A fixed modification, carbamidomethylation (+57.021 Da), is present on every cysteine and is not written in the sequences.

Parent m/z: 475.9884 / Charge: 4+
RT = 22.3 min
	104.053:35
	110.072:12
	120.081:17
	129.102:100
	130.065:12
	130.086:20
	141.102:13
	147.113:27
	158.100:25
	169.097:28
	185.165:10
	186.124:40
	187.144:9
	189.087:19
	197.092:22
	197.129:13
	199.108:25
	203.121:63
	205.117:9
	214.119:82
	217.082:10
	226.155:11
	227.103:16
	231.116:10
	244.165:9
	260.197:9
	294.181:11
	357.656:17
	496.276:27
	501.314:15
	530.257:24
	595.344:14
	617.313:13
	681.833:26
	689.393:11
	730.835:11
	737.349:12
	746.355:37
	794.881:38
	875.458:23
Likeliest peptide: VNVPEESRN(+0.98)GETSPRTK
Estimated probability: 95%
Next best: none close
Chemical formula: C77H129N25O31; Error: -2.2 ppm; Share of listed intensity explained: 62%; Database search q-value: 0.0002; Order not shown by the fragments: V1-N2, S7-N9, G10-E11, T12-S13, P14-T16
Explained peaks:
129.102,y1-H2O
130.086,y1-NH3
147.113,y1
186.124,a2
189.087,internal TS
197.092,b2-NH3
197.129,internal VP
199.108,internal PE-CO
214.119,b2
217.082,internal ES
227.103,internal PE
501.314,y4
530.257,y14+++
617.313,y11++
681.833,y12++
689.393,y6
737.349,b7-H2O
746.355,y13++
794.881,y14++
875.458,y8

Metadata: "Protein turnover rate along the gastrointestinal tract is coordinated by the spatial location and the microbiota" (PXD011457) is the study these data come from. The sample was obtained from Mus musculus. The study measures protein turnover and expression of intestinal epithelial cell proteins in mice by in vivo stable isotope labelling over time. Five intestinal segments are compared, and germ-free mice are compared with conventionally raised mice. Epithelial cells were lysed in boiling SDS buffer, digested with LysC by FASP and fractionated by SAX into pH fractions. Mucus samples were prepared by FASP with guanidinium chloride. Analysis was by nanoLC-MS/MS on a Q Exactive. Ion dissociation was performed by HCD.